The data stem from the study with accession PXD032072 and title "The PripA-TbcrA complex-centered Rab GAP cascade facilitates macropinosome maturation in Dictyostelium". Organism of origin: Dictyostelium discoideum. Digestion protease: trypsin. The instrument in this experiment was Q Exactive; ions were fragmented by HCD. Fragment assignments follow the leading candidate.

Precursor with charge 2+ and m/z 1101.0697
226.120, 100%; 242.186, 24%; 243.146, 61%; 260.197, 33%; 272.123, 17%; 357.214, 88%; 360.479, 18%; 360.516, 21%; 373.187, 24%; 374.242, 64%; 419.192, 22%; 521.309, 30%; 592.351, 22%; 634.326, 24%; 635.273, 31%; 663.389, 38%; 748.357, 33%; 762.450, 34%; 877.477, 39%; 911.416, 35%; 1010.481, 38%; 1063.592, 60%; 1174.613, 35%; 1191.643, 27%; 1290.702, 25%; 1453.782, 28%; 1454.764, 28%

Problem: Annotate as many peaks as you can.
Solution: 260.20 -> y2 +KI, 374.24 -> y3 +N, 521.31 -> y4 +F, 592.35 -> y5 +A, 663.39 -> y6 +A, 762.45 -> y7 +V, 877.48 -> y8 +D, 1063.59 -> y10 +SV, 1191.64 -> y11 +Q, 1290.70 -> y12 +V, 1453.78 -> y13 +Y, 242.19 -> b2 +IK, 357.21 -> b3 +D, 748.36 -> b6 +FED, 911.42 -> b7 +Y, 1010.48 -> b8 +V, 1174.61 -> y11-NH3, 243.15 -> int(NK)

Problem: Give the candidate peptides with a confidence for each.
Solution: IKDFEDYVQSVDVAAFNKI
Probability: 99%

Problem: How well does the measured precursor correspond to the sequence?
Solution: The theoretical value, m/z 1101.0599, yields a relative error of +8.9 ppm.

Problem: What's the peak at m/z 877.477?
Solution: The m/z 877.477 peak is y8, meaning the last 8 residues (DVAAFNKI), charge 1+.

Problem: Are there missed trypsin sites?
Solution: 2, C-terminal to K2 and K18.

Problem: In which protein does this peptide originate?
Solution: Elongation factor 1-beta (efa1B, Q9GRF8), residues 198 to 216.